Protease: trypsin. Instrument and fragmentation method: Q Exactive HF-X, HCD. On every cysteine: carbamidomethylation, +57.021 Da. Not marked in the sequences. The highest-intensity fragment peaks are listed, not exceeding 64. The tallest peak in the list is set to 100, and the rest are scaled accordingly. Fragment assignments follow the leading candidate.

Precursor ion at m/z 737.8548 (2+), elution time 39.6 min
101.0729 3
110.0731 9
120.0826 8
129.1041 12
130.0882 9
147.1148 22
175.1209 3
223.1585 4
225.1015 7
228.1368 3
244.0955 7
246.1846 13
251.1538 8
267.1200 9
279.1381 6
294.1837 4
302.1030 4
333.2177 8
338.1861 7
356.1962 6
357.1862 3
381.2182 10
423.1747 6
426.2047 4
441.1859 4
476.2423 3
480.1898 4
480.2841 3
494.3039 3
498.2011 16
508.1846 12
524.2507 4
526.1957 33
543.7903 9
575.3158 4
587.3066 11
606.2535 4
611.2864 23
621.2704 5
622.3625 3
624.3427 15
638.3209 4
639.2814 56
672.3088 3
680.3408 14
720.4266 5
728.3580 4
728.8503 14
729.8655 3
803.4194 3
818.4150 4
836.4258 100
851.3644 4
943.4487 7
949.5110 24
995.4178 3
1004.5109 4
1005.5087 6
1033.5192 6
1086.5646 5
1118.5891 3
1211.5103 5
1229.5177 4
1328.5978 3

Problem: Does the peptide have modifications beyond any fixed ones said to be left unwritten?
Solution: Yes, list deamidation on N1.

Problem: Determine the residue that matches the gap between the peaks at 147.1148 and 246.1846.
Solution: The difference is 99.0698, which corresponds to valine (V), residue mass 99.0684.

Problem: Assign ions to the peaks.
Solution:
147.1148 y1
246.1846 y2
333.2177 y3
480.2841 y4
624.3427 y6
836.4258 y8
949.5110 y9
1086.5646 y10
543.7903 y10^2+
587.3066 y11^2+
680.3408 y13^2+
302.1030 b3
526.1957 b5
639.2814 b6
851.3644 b8
995.4178 b10
1229.5177 b12
1328.5978 b13
129.1041 y1-H2O
130.0882 y1-NH3
818.4150 y8-H2O
508.1846 b5-H2O
621.2704 b6-H2O
1211.5103 b12-H2O
606.2535 b12-H2O^2+
498.2011 a5
611.2864 a6
728.8503 prec-H2O^2+
223.1585 HL-CO internal
225.1015 SH internal
251.1538 HL internal
338.1861 SHL internal
110.0731 imm. H
120.0826 imm. F

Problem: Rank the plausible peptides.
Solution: N[Deamidated]GESHLPDGSFSVK
Conf.: 99%

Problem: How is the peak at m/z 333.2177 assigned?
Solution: What appears at m/z 333.2177 is y3, namely the last 3 residues (SVK), charge 1+.

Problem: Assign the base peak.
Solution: What appears at m/z 836.4258 is y8, namely the last 8 residues (PDGSFSVK), charge 1+.